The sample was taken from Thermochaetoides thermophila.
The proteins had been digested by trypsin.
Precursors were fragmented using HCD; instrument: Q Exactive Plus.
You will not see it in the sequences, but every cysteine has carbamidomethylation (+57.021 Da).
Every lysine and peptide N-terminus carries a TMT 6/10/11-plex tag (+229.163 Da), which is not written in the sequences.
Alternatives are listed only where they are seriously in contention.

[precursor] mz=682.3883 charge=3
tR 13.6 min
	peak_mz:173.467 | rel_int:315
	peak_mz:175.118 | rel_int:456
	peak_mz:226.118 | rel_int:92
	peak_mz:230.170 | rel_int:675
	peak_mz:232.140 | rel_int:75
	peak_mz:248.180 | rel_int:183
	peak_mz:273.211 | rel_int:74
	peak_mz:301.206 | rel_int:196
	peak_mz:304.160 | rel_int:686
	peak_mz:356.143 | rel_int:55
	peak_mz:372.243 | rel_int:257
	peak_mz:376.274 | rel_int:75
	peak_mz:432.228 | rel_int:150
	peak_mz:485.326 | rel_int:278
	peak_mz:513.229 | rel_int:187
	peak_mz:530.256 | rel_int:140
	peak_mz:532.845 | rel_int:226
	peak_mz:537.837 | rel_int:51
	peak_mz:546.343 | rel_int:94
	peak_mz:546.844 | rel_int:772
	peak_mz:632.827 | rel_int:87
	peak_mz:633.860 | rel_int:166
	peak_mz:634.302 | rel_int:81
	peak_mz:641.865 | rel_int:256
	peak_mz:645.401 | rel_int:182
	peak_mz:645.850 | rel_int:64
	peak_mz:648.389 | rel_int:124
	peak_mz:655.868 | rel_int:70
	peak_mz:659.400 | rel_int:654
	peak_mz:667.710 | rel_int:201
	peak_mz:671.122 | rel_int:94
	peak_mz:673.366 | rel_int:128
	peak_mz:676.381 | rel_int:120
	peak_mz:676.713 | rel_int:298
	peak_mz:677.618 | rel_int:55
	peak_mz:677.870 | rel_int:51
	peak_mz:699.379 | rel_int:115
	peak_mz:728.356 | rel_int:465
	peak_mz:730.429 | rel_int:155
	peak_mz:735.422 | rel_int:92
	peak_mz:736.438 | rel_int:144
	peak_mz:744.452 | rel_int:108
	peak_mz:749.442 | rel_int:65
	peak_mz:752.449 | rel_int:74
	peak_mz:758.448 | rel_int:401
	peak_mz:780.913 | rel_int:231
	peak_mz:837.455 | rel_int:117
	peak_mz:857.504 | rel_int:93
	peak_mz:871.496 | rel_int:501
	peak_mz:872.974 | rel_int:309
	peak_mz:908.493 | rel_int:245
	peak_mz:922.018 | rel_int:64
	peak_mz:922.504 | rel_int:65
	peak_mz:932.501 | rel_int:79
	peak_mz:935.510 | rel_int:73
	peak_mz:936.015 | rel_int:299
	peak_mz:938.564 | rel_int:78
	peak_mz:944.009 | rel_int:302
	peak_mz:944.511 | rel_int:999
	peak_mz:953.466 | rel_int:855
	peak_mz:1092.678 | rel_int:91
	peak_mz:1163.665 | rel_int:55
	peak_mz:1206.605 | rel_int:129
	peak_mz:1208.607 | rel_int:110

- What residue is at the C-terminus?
  Arginine, symbol R.

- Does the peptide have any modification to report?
  No reportable modification.

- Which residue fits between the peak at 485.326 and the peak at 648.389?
  Gap 163.063: tyrosine (Y), residue mass 163.063.

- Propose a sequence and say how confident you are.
  * AAIYSKPQPTPEER | 90%

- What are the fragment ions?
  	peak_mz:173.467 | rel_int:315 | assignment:n/a
	peak_mz:175.118 | rel_int:456 | assignment:y1
	peak_mz:226.118 | rel_int:92 | assignment:int. PQ
	peak_mz:230.170 | rel_int:675 | assignment:cleaved tag
	peak_mz:232.140 | rel_int:75 | assignment:n/a
	peak_mz:248.180 | rel_int:183 | assignment:n/a
	peak_mz:273.211 | rel_int:74 | assignment:a1
	peak_mz:301.206 | rel_int:196 | assignment:b1
	peak_mz:304.160 | rel_int:686 | assignment:y2
	peak_mz:356.143 | rel_int:55 | assignment:int. PEE
	peak_mz:372.243 | rel_int:257 | assignment:b2
	peak_mz:376.274 | rel_int:75 | assignment:n/a
	peak_mz:432.228 | rel_int:150 | assignment:n/a
	peak_mz:485.326 | rel_int:278 | assignment:b3
	peak_mz:513.229 | rel_int:187 | assignment:y4-NH3
	peak_mz:530.256 | rel_int:140 | assignment:y4
	peak_mz:532.845 | rel_int:226 | assignment:n/a
	peak_mz:537.837 | rel_int:51 | assignment:b6-H2O++
	peak_mz:546.343 | rel_int:94 | assignment:n/a
	peak_mz:546.844 | rel_int:772 | assignment:b6++
	peak_mz:632.827 | rel_int:87 | assignment:n/a
	peak_mz:633.860 | rel_int:166 | assignment:n/a
	peak_mz:634.302 | rel_int:81 | assignment:n/a
	peak_mz:641.865 | rel_int:256 | assignment:n/a
	peak_mz:645.401 | rel_int:182 | assignment:n/a
	peak_mz:645.850 | rel_int:64 | assignment:n/a
	peak_mz:648.389 | rel_int:124 | assignment:b4
	peak_mz:655.868 | rel_int:70 | assignment:y9++
	peak_mz:659.400 | rel_int:654 | assignment:b8++
	peak_mz:667.710 | rel_int:201 | assignment:n/a
	peak_mz:671.122 | rel_int:94 | assignment:n/a
	peak_mz:673.366 | rel_int:128 | assignment:n/a
	peak_mz:676.381 | rel_int:120 | assignment:p-H2O+++
	peak_mz:676.713 | rel_int:298 | assignment:p-NH3+++
	peak_mz:677.618 | rel_int:55 | assignment:n/a
	peak_mz:677.870 | rel_int:51 | assignment:n/a
	peak_mz:699.379 | rel_int:115 | assignment:y10++
	peak_mz:728.356 | rel_int:465 | assignment:y6
	peak_mz:730.429 | rel_int:155 | assignment:n/a
	peak_mz:735.422 | rel_int:92 | assignment:b5
	peak_mz:736.438 | rel_int:144 | assignment:n/a
	peak_mz:744.452 | rel_int:108 | assignment:n/a
	peak_mz:749.442 | rel_int:65 | assignment:b10-H2O++
	peak_mz:752.449 | rel_int:74 | assignment:n/a
	peak_mz:758.448 | rel_int:401 | assignment:b10++
	peak_mz:780.913 | rel_int:231 | assignment:y11++
	peak_mz:837.455 | rel_int:117 | assignment:y12++
	peak_mz:857.504 | rel_int:93 | assignment:n/a
	peak_mz:871.496 | rel_int:501 | assignment:b12++
	peak_mz:872.974 | rel_int:309 | assignment:y13++
	peak_mz:908.493 | rel_int:245 | assignment:n/a
	peak_mz:922.018 | rel_int:64 | assignment:n/a
	peak_mz:922.504 | rel_int:65 | assignment:n/a
	peak_mz:932.501 | rel_int:79 | assignment:n/a
	peak_mz:935.510 | rel_int:73 | assignment:n/a
	peak_mz:936.015 | rel_int:299 | assignment:b13++
	peak_mz:938.564 | rel_int:78 | assignment:n/a
	peak_mz:944.009 | rel_int:302 | assignment:n/a
	peak_mz:944.511 | rel_int:999 | assignment:n/a
	peak_mz:953.466 | rel_int:855 | assignment:y8
	peak_mz:1092.678 | rel_int:91 | assignment:b6
	peak_mz:1163.665 | rel_int:55 | assignment:n/a
	peak_mz:1206.605 | rel_int:129 | assignment:n/a
	peak_mz:1208.607 | rel_int:110 | assignment:n/a